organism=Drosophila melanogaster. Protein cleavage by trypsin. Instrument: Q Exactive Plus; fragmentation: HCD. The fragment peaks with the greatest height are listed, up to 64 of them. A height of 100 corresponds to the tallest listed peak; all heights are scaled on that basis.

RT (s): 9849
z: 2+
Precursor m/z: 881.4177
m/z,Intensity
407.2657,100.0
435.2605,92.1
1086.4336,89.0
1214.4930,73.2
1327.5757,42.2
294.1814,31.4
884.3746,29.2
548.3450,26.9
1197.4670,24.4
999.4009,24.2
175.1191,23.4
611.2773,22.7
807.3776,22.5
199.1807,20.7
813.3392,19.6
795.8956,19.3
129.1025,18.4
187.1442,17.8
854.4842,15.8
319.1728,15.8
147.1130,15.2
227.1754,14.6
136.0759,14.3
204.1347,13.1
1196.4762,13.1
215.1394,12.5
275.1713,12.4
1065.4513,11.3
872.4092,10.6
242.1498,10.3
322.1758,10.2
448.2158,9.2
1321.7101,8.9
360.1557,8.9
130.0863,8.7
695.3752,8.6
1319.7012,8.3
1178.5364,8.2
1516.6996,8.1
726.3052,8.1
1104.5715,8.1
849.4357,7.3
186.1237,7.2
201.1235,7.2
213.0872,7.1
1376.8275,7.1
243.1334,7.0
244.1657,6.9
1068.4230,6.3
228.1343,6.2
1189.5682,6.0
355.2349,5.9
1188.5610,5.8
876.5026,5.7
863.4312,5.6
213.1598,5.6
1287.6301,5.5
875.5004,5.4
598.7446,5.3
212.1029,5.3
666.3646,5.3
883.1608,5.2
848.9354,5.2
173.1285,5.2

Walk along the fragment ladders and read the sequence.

Converting the precursor at m/z 881.4177 (2+) to neutral mass gives 1760.821 Da.

y ions read from the C-terminal end; the starting point is water plus a proton (19.018):
y1 175.1191: +156.1013 = R
y3 319.1728: +144.0537 = a gap that may be G + S (this step gives no order)
y4 448.2158: +129.0430 = E
y5 611.2773: +163.0615 = Y
y6 726.3052: +115.0279 = D
y7 813.3392: +87.0340 = S
y8 884.3746: +71.0354 = A
y9 999.4009: +115.0263 = D
y10 1086.4336: +87.0327 = S
y11 1214.4930: +128.0594 = Q
y12 1327.5757: +113.0827 = L/I
What is left from the last y ion to MH+: 434.25 = unidentified residues

b series, N-terminal end first, starting from the mass of a proton (1.007):
b(n) 322.1758: +321.1685 = unidentified residues
b(n) 435.2605: +113.0847 = L/I
b(n) 548.3450: +113.0845 = L/I

That gives [321.1685]LLQSDASDYE[144.0537]R; these steps do not settle the rest. Any L could be I.

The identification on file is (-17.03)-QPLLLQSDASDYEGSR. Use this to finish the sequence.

The gap of 321.1685 is (-17.03)-QPL, calculated 321.169.
The gap of 144.0537 is GS, calculated 144.053.
Whole peptide: calculated 1760.822 Da, measured 1760.821.

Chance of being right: 99%
Marked peaks: [(407.2657, "a(4)"), (435.2605, "b(4)"), (1086.4336, "y(10)"), (1214.4930, "y(11)"), (1327.5757, "y(12)"), (294.1814, "a(3)"), (884.3746, "y(8)"), (548.3450, "b(5)"), (1197.4670, "y(11)-NH3"), (999.4009, "y(9)"), (175.1191, "y(1)"), (611.2773, "y(5)"), (199.1807, "int. LL-CO"), (813.3392, "y(7)"), (319.1728, "y(3)"), (227.1754, "int. LL"), (136.0759, "imm(Y)"), (1196.4762, "y(11)-H2O"), (872.4092, "precursor-H2O 2+"), (242.1498, "int. LQ"), (322.1758, "b(3)"), (448.2158, "y(4)"), (726.3052, "y(6)"), (1068.4230, "y(10)-H2O"), (355.2349, "int. LLQ"), (598.7446, "y(11)-H2O 2+")]